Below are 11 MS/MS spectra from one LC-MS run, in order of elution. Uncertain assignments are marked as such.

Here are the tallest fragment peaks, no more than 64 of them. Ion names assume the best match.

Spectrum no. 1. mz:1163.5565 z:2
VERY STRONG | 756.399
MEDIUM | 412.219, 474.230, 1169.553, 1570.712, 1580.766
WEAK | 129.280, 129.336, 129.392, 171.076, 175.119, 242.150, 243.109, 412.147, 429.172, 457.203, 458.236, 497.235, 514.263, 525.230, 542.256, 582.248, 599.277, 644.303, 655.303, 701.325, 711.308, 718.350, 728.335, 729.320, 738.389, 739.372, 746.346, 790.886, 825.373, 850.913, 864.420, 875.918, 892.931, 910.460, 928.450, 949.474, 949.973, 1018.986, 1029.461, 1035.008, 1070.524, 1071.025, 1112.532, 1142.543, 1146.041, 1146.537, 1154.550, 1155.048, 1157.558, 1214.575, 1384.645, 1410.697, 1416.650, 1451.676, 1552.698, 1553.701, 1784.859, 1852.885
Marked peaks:
  175.12 y_1
  474.23 y_4
  756.40 y_7
  928.45 y_9
  1112.53 y_11
  1169.55 y_12
  1410.70 y_14
  1580.77 y_16
  790.89 y_16^2+
  864.42 y_17^2+
  1784.86 y_18
  892.93 y_18^2+
  949.47 y_19^2+
  1035.01 y_21^2+
  1070.52 y_22^2+
  429.17 b_5
  542.26 b_6
  599.28 b_7
  746.35 b_8
  1029.46 b_11
  1157.56 b_12
  1214.58 b_13
  1570.71 b_17
  1852.89 b_20
  457.20 y_4-NH3
  738.39 y_7-H2O
  739.37 y_7-NH3
  412.15 b_5-NH3
  525.23 b_6-NH3
  582.25 b_7-NH3
  729.32 b_8-NH3
  1552.70 b_17-H2O
  825.37 b_18-H2O^2+
  514.26 a_6
  718.35 a_8
  1154.55 precursor-H2O^2+
  1155.05 precursor-NH3^2+
  171.08 internal P(ox)G
  242.15 internal P(ox)K
  243.11 internal AGN
  412.22 internal P(ox)GP(ox)K
  949.97 y_19^2+ isotope
  1071.03 y_22^2+ isotope
  1553.70 b_17-H2O isotope
First choice: GEAGNIGFP(ox)GP(ox)KGPSGDPGKP(ox)GER [leaning, 75%]; alternatively another sequence or form [doubtful, 25%]

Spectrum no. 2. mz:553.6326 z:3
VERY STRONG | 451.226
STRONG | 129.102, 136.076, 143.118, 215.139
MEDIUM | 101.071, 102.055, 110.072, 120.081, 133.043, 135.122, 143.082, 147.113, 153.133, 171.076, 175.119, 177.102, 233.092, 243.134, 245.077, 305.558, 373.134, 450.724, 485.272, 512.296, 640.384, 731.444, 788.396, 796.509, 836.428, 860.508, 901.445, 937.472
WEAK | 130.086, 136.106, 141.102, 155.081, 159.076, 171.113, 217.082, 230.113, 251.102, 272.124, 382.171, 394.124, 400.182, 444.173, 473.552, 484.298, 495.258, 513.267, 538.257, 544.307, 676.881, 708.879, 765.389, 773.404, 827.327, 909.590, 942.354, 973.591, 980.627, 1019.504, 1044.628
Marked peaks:
  153.13 y_1
  860.51 y_7
  973.59 y_8
  1044.63 y_9
  708.88 y_12^2+
  773.40 y_13^2+
  243.13 b_2
  135.12 y_1-H2O
  136.11 y_1-NH3
  796.51 y_7-CH4SO
  909.59 y_8-CH4SO
  980.63 y_9-CH4SO
  676.88 y_12-CH4SO^2+
  215.14 a_2
  101.07 Imm-Q
  102.06 Imm-E
First choice: IEDEQALGM(ox)QLQK(+6)K(+6) [fairly confident, 85%]; alternatively another sequence or form [doubtful, 15%]
Modified residues: oxidation on M9, a heavy SILAC label on K13 and a heavy SILAC label on K14
Theoretical neutral mass: 1657.8748 Da
Matched intensity: 23%
Order not shown by the fragments: D3-Q5, G8-K13

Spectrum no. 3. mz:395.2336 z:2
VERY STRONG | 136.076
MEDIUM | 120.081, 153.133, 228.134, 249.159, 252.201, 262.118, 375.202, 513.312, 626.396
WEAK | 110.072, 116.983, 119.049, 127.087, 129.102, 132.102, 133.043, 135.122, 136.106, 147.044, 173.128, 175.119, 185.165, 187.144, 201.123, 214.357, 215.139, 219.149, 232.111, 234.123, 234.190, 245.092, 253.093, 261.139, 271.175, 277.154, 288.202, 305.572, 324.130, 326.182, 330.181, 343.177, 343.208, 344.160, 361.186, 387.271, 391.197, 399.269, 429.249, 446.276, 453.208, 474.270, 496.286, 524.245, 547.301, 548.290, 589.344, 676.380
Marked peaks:
  153.13 y_1
  252.20 y_2
  589.34 y_5
  201.12 b_2
  135.12 y_1-H2O
  136.11 y_1-NH3
  234.19 y_2-H2O
  343.21 y_6-NH3^2+
  173.13 a_2
  110.07 Imm-H
First choice: SIHAEVK(+6) [doubtful, 15%]; alternatively LYLGAPR [doubtful, 15%]; alternatively another sequence or form [leaning, 70%]

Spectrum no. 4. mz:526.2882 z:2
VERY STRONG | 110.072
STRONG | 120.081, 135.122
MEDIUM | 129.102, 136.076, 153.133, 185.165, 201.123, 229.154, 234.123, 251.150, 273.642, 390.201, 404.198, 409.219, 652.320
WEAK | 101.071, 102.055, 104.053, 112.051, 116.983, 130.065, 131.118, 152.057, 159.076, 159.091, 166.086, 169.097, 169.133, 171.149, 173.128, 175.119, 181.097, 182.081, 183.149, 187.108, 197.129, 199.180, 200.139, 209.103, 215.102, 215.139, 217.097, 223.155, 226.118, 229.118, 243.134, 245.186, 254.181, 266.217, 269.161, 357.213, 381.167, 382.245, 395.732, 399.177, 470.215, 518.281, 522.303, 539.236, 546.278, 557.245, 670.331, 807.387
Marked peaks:
  245.19 y_2
  382.25 y_3
  395.73 y_7^2+
  399.18 b_3
  470.22 b_4
  557.25 b_5
  670.33 b_6
  807.39 b_7
  404.20 b_7^2+
  381.17 b_3-H2O
  539.24 b_5-H2O
  652.32 b_6-H2O
  234.12 a_2
  409.22 internal HASI
  110.07 Imm-H
  120.08 Imm-F
First choice: NFHASIHIL [confident, 99%]
Modified residues: none
Theoretical neutral mass: 1050.5611 Da
Matched intensity: 40%
Cleavage: one end was not made by the enzyme
Order not shown by the fragments: N1-F2

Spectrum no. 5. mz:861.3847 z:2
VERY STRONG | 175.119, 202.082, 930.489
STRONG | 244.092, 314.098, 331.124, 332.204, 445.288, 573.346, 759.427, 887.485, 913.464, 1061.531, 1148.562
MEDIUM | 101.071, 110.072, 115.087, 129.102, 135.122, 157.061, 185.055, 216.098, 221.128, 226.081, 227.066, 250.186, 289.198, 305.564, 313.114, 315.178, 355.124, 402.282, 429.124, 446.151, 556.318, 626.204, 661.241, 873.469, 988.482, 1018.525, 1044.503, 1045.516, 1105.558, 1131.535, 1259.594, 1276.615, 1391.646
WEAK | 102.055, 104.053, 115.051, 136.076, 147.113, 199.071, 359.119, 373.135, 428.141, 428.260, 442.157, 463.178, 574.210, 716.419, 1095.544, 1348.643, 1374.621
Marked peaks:
  175.12 y_1
  332.20 y_2
  445.29 y_3
  573.35 y_4
  759.43 y_5
  873.47 y_6
  930.49 y_7
  1061.53 y_8
  1148.56 y_9
  1276.62 y_10
  1391.65 y_11
  202.08 b_2
  331.12 b_3
  446.15 b_4
  574.21 b_5
  661.24 b_6
  315.18 y_2-NH3
  428.26 y_3-NH3
  556.32 y_4-NH3
  913.46 y_7-NH3
  1044.50 y_8-NH3
  1131.54 y_9-NH3
  1259.59 y_10-NH3
  1374.62 y_11-NH3
  185.06 b_2-NH3
  313.11 b_3-H2O
  314.10 b_3-NH3
  428.14 b_4-H2O
  429.12 b_4-NH3
  216.10 internal QS
  226.08 internal NE-H2O
  244.09 internal NE
  355.12 internal EDQ-H2O
  359.12 internal NED
  373.14 internal EDQ
  101.07 Imm-Q
  102.06 Imm-E
  104.05 Imm-M
First choice: SNEDQSMGNWQIR(cit)R [fairly confident, 90%]
Modified residues: citrullination on R13
Theoretical neutral mass: 1720.7587 Da
Matched intensity: 74%
Order not shown by the fragments: S1-N2

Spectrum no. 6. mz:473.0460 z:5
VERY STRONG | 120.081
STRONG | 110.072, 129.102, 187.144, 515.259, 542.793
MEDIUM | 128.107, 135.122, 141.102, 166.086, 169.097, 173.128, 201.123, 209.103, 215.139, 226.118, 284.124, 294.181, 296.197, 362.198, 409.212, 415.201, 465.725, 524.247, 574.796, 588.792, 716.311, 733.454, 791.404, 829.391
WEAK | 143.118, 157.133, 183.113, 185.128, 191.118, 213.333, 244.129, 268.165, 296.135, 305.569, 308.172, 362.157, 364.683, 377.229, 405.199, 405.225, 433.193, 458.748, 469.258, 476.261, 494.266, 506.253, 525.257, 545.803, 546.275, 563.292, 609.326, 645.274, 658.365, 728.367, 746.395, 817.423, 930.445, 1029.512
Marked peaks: none made
First choice: not identified

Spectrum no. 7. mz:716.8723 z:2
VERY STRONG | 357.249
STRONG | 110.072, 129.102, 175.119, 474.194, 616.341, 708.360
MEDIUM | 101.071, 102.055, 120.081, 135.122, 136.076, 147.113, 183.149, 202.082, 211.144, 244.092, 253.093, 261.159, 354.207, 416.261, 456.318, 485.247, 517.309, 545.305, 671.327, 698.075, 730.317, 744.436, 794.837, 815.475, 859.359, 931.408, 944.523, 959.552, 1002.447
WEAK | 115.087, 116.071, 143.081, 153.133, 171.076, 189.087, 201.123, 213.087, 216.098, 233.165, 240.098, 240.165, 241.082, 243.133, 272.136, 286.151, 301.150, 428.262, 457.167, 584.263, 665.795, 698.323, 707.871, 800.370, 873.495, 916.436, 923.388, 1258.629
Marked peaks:
  175.12 y_1
  416.26 y_3
  517.31 y_4
  959.55 y_8
  272.14 b_2
  474.19 b_4
  916.44 b_8
  1258.63 b_11
  286.15 y_2-NH3
  457.17 b_4-NH3
  707.87 precursor-H2O^2+
  708.36 precursor-NH3^2+
  101.07 Imm-Q
  102.06 Imm-E
First choice: RDSDSILETLQR [leaning, 75%]; alternatively another sequence or form [doubtful, 25%]

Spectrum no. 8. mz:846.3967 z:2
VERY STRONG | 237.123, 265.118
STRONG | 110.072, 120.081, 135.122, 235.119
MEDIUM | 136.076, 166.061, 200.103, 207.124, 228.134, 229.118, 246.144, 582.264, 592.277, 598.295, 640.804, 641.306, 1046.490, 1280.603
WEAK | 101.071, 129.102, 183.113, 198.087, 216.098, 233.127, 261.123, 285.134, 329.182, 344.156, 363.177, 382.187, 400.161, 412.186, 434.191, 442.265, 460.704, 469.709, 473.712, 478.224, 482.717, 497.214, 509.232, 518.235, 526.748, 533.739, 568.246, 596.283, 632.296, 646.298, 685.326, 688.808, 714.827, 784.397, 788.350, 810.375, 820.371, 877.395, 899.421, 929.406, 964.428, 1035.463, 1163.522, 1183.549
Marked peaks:
  246.14 y_2
  598.30 y_6
  685.33 y_7
  784.40 y_8
  899.42 y_9
  1046.49 y_10
  1183.55 y_11
  592.28 y_11^2+
  1280.60 y_12
  640.80 y_12^2+
  265.12 b_2
  412.19 b_3
  646.30 b_5
  228.13 y_2-H2O
  229.12 y_2-NH3
  632.30 y_12-NH3^2+
  714.83 b_13-H2O^2+
  237.12 a_2
  198.09 internal GSA-H2O
  200.10 internal AQ
  207.12 internal PH-CO
  216.10 internal GSA
  235.12 internal PH
  285.13 internal HF
  344.16 internal GSAQ
  382.19 internal FPH
  400.16 internal HFD
  497.21 internal PHFD
  596.28 internal PHFDV
  101.07 Imm-Q
  110.07 Imm-H
  120.08 Imm-F
  136.08 Imm-Y
  641.31 y_12^2+ isotope
First choice: TYFPHFDVSHGSAQV [confident, 99%]
Modified residues: none
Theoretical neutral mass: 1690.7740 Da
Matched intensity: 74%
Cleavage: one end was not made by the enzyme
Order not shown by the fragments: T1-Y2, H10-A13, Q14-V15

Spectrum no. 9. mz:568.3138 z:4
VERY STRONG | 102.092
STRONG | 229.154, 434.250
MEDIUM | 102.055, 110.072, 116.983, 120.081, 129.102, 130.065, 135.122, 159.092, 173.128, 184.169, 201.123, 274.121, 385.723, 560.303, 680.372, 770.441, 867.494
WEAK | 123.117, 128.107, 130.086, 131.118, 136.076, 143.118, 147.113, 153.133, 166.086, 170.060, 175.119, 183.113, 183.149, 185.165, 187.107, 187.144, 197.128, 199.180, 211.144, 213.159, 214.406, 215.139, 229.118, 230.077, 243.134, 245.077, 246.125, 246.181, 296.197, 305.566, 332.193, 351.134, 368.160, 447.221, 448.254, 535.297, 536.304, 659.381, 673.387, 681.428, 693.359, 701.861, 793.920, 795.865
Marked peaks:
  147.11 y_1
  332.19 y_4
  447.22 y_5
  560.30 y_6
  673.39 y_7
  770.44 y_8
  385.72 y_8^2+
  867.49 y_9
  434.25 y_9^2+
  229.12 b_2
  701.86 b_12^2+
  129.10 y_1-H2O
  130.09 y_1-NH3
  535.30 b_10-H2O^2+
  102.06 a_1
  201.12 a_2
  230.08 internal DGG
  536.30 internal PPLID
  159.09 Imm-W
First choice: EVKKDSVTLSWEPPLIDGGAK picked at isotope +1 [fairly confident, 90%]
Modified residues: none
Theoretical neutral mass: 2268.2002 Da
Matched intensity: 33%
Order not shown by the fragments: E1-V2, K3-E12, G18-A20

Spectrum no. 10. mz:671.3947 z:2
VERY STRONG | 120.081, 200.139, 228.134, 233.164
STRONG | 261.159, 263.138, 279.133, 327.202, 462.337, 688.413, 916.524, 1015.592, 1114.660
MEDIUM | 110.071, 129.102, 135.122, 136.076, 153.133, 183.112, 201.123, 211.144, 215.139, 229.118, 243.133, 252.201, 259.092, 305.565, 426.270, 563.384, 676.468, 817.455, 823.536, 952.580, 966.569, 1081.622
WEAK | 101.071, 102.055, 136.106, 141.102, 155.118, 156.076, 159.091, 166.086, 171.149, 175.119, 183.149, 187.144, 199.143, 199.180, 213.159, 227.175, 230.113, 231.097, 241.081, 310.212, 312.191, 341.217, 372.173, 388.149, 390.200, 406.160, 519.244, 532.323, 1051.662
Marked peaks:
  166.09 y_1
  263.14 y_2
  532.32 y_4
  688.41 y_6
  817.46 y_7
  916.52 y_8
  1015.59 y_9
  1114.66 y_10
  228.13 b_2
  327.20 b_3
  426.27 b_4
  966.57 b_9
  200.14 a_2
  171.15 internal VV-CO
  183.15 internal IP-CO
  199.14 internal VV
  201.12 internal VE-CO
  211.14 internal IP
  213.16 internal IV
  229.12 internal VE
  102.06 Imm-E
  120.08 Imm-F
First choice: NIVVVEGVRIPF [confident, 99%]
Modified residues: none
Theoretical neutral mass: 1340.7816 Da
Matched intensity: 53%
Cleavage: one end was not made by the enzyme
Order not shown by the fragments: N1-I2, G7-V8

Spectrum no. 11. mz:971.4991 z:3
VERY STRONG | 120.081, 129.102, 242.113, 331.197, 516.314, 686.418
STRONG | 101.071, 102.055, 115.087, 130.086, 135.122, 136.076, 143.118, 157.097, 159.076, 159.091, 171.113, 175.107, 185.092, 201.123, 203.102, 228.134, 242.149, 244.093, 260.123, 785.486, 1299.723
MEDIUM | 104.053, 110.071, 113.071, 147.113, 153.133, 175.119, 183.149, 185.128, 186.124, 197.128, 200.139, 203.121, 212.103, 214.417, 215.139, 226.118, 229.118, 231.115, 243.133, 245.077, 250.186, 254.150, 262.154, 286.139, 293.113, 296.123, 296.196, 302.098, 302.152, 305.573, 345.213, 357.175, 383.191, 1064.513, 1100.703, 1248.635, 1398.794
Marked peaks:
  147.11 y_1
  331.20 y_3
  516.31 y_5
  686.42 y_7
  785.49 y_8
  1299.72 y_13
  1398.79 y_14
  203.10 b_2
  260.12 b_3
  129.10 y_1-H2O
  130.09 y_1-NH3
  157.10 y_3-H2O^2+
  185.09 b_2-H2O
  242.11 b_3-H2O
  175.11 a_2
  143.12 internal GL-CO
  159.08 internal TG
  171.11 internal GL
  186.12 internal GK
  200.14 internal NI-CO
  201.12 internal LD-CO
  215.14 internal LE-CO
  228.13 internal NI
  229.12 internal LD
  243.13 internal LE
  244.09 internal EN
  245.08 internal DE
  286.14 internal GLD
  293.11 internal EY
  302.10 internal DEG
  357.18 internal ENI
  102.06 Imm-E
  120.08 Imm-F
  136.08 Imm-Y
First choice: TTGLDEGLEYEFRVSAENIVGIGKPSK picked at isotope +3 [tentative, 60%]; alternatively TTGLDEGLEYEFRVSAEN(deam)IVGIGKPSK picked at isotope +2 [doubtful, 25%]

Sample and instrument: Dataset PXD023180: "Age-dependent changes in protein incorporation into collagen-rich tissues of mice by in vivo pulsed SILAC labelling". The sample was sourced from Mus musculus. Recorded for this sample: treatment: pulsed SILAC heavy lysine diet. Protease: trypsin. MS2 fragmentation method: HCD.